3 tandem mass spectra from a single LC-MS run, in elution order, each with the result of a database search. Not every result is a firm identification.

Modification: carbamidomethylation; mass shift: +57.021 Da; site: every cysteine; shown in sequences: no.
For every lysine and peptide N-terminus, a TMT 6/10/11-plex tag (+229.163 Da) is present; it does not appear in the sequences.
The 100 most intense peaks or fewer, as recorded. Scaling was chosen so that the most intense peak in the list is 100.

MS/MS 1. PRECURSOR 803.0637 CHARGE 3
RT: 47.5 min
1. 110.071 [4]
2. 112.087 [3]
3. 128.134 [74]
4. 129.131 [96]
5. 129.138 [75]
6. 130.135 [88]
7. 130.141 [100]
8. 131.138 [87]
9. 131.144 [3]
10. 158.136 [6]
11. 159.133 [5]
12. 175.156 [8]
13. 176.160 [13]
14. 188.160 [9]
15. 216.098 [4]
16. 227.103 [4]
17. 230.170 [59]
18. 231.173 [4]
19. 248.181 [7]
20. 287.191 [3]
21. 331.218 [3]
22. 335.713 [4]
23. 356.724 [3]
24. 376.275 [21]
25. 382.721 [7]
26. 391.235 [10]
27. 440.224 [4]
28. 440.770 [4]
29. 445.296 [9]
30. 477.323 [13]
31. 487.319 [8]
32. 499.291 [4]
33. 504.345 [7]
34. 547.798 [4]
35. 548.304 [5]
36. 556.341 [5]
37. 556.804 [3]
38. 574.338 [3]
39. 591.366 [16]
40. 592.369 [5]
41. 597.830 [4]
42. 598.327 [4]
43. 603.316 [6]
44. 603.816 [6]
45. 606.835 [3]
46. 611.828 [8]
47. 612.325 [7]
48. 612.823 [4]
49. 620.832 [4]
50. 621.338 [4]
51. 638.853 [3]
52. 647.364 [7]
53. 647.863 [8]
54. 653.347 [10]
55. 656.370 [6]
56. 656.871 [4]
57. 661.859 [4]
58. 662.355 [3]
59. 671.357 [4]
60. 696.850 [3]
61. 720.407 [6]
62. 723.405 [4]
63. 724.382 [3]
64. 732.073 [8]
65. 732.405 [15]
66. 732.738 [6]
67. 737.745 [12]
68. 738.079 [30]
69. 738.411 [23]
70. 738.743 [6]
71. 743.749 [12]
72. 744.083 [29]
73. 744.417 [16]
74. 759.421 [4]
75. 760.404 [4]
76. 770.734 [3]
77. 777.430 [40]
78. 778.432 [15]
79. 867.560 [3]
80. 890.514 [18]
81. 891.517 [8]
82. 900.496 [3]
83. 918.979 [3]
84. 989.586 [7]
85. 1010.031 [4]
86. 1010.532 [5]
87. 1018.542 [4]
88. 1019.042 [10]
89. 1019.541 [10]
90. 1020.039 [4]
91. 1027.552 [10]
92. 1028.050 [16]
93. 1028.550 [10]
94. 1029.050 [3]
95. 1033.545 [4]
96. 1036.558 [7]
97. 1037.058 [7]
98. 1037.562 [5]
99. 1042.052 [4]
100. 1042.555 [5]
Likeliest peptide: TRSRS[Phospho]PES[Phospho]QVIGENTK (45%) / TRS[Phospho]RS[Phospho]PESQVIGENTK (35%) / TRS[Phospho]RSPES[Phospho]QVIGENTK (20%)
Measured neutral mass: 2406.169 Da
Assigned peaks for the first candidate: 112.087 = immonium R-NH3; 128.134 = reporter; 129.131 = reporter; 129.138 = reporter; 130.135 = reporter; 130.141 = reporter; 131.138 = reporter; 131.144 = reporter; 230.170 = whole tag; 231.173 = whole tag iso1; 331.218 = b1; 356.724 = b4-H2O^2; 376.275 = y1; 440.224 = b5-H2O^2; 477.323 = y2; 487.319 = b2; 556.341 = b3-H2O; 574.338 = y3-NH3; 591.366 = y3; 592.369 = y3 iso1; 720.407 = y4; 759.421 = y5-H2O; 760.404 = y5-NH3; 777.430 = y5; 778.432 = y5 iso1; 890.514 = y6; 891.517 = y6 iso1; 989.586 = y7

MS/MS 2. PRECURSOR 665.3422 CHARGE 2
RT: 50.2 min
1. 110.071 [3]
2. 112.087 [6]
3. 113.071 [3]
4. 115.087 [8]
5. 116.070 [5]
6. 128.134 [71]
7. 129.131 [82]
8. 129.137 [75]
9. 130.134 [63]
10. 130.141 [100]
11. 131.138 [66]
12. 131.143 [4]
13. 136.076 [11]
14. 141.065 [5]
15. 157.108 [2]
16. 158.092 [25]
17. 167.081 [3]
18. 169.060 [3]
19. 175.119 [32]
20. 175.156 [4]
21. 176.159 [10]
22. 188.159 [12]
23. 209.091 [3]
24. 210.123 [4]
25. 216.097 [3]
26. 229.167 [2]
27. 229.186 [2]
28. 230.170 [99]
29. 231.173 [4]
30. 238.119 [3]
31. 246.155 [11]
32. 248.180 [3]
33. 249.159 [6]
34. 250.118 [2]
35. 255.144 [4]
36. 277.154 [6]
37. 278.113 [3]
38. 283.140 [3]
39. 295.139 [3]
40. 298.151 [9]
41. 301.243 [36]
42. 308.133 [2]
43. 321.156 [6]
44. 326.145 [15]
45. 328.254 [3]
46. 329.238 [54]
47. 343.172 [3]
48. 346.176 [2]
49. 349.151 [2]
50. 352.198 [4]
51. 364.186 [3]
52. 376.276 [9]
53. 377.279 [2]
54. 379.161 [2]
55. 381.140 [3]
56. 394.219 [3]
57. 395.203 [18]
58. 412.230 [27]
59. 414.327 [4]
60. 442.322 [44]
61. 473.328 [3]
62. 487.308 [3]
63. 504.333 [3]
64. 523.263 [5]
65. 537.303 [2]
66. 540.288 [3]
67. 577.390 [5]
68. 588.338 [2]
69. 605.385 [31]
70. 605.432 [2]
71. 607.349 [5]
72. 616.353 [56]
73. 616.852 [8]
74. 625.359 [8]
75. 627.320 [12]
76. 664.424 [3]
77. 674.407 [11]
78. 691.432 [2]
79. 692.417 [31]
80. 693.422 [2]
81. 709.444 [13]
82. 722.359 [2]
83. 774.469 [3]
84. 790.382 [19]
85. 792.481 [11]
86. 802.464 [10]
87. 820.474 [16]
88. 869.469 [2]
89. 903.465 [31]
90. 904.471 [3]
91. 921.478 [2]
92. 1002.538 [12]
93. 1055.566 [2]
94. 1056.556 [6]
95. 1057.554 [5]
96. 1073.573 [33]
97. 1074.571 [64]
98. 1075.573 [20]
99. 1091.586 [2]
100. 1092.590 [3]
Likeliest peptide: VIYSQPS[Phospho]AR (99%)
Elemental formula: C53[13C]4H94N14[15N]O19P | Share of listed intensity explained: 75% | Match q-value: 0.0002 | Measured neutral mass: 1328.670 Da | Residues whose order the peaks leave open: P6-S7
Assigned peaks: 112.087 = immonium R-NH3; 128.134 = reporter; 129.131 = reporter; 129.137 = reporter; 130.134 = reporter; 130.141 = reporter; 131.138 = reporter; 131.143 = reporter; 136.076 = immonium Y; 157.108 = y1-H2O; 158.092 = y1-NH3; 175.119 = y1; 216.097 = internal SQ; 230.170 = whole tag; 231.173 = whole tag iso1; 246.155 = y2; 249.159 = internal IY-CO; 277.154 = internal IY; 301.243 = a1; 329.238 = b1; 346.176 = internal IYS-H2O; 364.186 = internal IYS; 379.161 = internal YSQ; 412.230 = y4-H3PO4; 414.327 = a2; 442.322 = b2; 540.288 = y5-H3PO4; 577.390 = a3; 605.385 = b3; 616.353 = precursor-H3PO4^2; 616.852 = precursor-H3PO4^2 iso1; 627.320 = y6-H3PO4; 664.424 = a4; 674.407 = b4-H2O; 692.417 = b4; 693.422 = b4 iso1; 790.382 = y7-H3PO4; 792.481 = a5; 802.464 = b5-H2O; 820.474 = b5; 903.465 = y8-H3PO4; 904.471 = y8-H3PO4 iso1

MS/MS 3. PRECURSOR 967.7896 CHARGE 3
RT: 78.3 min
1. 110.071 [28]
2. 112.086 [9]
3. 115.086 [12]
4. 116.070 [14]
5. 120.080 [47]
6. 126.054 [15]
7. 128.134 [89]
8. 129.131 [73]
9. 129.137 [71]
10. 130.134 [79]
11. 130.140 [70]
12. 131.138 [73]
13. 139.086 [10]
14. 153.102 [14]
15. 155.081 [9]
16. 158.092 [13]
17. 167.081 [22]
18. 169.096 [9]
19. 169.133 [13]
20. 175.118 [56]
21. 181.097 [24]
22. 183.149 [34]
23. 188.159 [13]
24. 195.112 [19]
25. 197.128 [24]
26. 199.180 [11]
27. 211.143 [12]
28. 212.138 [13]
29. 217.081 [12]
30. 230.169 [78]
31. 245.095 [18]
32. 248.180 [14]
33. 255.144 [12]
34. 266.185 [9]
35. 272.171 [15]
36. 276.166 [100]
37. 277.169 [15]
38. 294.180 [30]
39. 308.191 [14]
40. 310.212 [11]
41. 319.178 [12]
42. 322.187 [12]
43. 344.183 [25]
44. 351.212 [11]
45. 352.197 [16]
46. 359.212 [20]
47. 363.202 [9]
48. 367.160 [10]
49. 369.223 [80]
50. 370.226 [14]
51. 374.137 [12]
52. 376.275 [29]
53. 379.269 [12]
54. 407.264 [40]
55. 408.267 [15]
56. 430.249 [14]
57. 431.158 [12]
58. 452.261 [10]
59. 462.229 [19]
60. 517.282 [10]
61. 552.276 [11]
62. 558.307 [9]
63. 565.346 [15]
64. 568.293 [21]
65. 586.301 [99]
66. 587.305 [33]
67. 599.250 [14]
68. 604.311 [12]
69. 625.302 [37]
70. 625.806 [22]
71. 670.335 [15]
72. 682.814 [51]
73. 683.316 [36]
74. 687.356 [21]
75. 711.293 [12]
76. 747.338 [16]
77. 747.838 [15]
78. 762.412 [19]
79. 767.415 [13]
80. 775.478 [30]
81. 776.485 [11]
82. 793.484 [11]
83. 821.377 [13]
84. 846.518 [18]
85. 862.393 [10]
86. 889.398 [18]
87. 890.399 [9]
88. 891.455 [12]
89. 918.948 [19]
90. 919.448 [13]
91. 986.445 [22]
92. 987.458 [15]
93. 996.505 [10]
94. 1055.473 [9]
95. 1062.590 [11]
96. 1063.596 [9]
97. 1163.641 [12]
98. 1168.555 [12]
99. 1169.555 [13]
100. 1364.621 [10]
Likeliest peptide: GREDVSNFDDEFTSEAPILT[Phospho]PPR (99%)
Elemental formula: C120[13C]4H191N31[15N]O46P | Share of listed intensity explained: 50% | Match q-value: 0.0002 | Measured neutral mass: 2900.347 Da | Residues whose order the peaks leave open: G1-D4, V5-D9, F12-T20
Assigned peaks: 112.086 = immonium R-NH3; 120.080 = immonium F; 128.134 = reporter; 129.131 = reporter; 129.137 = reporter; 130.134 = reporter; 130.140 = reporter; 131.138 = reporter; 158.092 = y1-NH3; 175.118 = y1; 230.169 = whole tag; 255.144 = y2-NH3; 272.171 = y2; 344.183 = b4^2; 351.212 = y3-H2O; 352.197 = y3-NH3; 369.223 = y3; 370.226 = y3 iso1; 452.261 = y4-H3PO4; 565.346 = y5-H3PO4; 625.302 = b9^2; 625.806 = b9^2 iso1; 670.335 = b4-NH3; 682.814 = b10^2; 683.316 = b10^2 iso1; 687.356 = b4; 747.338 = b11^2; 747.838 = b11^2 iso1; 775.478 = y7-H3PO4; 776.485 = y7-H3PO4 iso1; 846.518 = y8-H3PO4; 862.393 = b13-H2O^2; 1062.590 = y10-H3PO4; 1063.596 = y10-H3PO4 iso1; 1163.641 = y11-H3PO4; 1364.621 = b10

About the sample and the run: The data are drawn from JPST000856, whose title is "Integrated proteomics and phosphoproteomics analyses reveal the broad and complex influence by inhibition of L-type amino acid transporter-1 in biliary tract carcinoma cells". Sample organism: Homo sapiens. Conditions of this sample: strain: KKU-213; material: biliary tract cancer cells; extract: IMAC phosphopeptide enrichment. Proteins were subjected to digestion with trypsin. These spectra were measured on Q Exactive.